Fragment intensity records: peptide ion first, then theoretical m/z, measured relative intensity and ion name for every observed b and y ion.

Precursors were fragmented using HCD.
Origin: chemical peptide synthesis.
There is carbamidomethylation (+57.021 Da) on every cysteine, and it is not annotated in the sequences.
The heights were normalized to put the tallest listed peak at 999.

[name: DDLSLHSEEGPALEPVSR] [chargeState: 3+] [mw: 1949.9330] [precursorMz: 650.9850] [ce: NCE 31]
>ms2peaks
175.119/130 <y(1)>
229.640/130 <y(4)^2>
231.061/70 <b(2)>
262.151/80 <y(2)>
344.145/30 <b(3)>
361.219/40 <y(3)>
431.177/30 <b(4)>
434.748/120 <y(8)^2>
458.272/999 <y(4)>
542.233/40 <b(10)^2>
587.315/460 <y(5)>
590.759/40 <b(11)^2>
592.301/20 <y(11)^2>
626.278/20 <b(12)^2>
681.320/70 <b(6)>
682.820/10 <b(13)^2>
700.399/400 <y(6)>
704.347/50 <y(13)^2>
760.889/20 <y(14)^2>
768.352/60 <b(7)>
771.436/240 <y(7)>
804.405/30 <y(15)^2>
860.947/20 <y(16)^2>
868.489/90 <y(8)>
897.395/70 <b(8)>
925.510/50 <y(9)>
1026.438/90 <b(9)>
1054.553/10 <y(10)>
1083.459/250 <b(10)>
1251.549/130 <b(12)>
1270.627/30 <y(12)>
1364.633/10 <b(13)>
1493.675/10 <b(14)>
END

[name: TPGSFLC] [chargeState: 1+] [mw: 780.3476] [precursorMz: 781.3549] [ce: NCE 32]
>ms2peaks
179.048/819 <y(1)>
199.108/310 <b(2)>
256.129/240 <b(3)>
292.133/969 <y(2)>
343.161/669 <b(4)>
439.201/210 <y(3)>
490.230/829 <b(5)>
603.314/430 <b(6)>
680.307/999 <y(6)>
END

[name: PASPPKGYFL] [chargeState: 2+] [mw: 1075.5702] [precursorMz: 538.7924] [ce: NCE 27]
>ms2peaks
132.102/200 <y(1)>
169.097/749 <b(2)>
256.129/549 <b(3)>
279.170/200 <y(2)>
353.182/20 <b(4)>
399.711/70 <b(8)^2>
411.231/150 <y(7)^2>
450.235/40 <b(5)>
454.747/80 <y(8)^2>
473.245/250 <b(9)^2>
578.330/40 <b(6)>
627.350/20 <y(5)>
635.351/30 <b(7)>
724.403/260 <y(6)>
798.414/190 <b(8)>
821.456/999 <y(7)>
908.488/989 <y(8)>
945.483/230 <b(9)>
979.525/340 <y(9)>
END

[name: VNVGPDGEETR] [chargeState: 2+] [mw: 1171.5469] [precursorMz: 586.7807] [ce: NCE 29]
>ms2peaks
175.119/20 <y(1)>
214.119/859 <b(2)>
276.167/80 <y(2)>
313.187/90 <b(3)>
370.208/50 <b(4)>
402.180/270 <y(7)^2>
405.209/30 <y(3)>
430.691/140 <y(8)^2>
480.225/110 <y(9)^2>
534.252/20 <y(4)>
537.247/10 <y(10)^2>
591.273/230 <y(5)>
706.300/70 <y(6)>
803.353/529 <y(7)>
860.374/999 <y(8)>
959.443/370 <y(9)>
1073.486/50 <y(10)>
END